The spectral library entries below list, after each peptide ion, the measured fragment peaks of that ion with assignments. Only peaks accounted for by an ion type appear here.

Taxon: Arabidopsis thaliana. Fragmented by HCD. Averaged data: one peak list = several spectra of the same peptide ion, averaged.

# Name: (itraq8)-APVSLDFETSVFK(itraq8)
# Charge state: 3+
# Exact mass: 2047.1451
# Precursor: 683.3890
102.06;10% "imm(E)"
305.21;12% "whole tag"
316.15;10% "internal-SLD"
376.25;100% "b1"
451.31;42% "y1"
512.27;11% "internal-PVSLD"
572.37;19% "b3"
581.36;9% "y2-NH3"
598.38;27% "y2"
641.39;12% "b4-H2O"
659.40;14% "b4"
887.51;30% "b6"
How sure: firm, 99%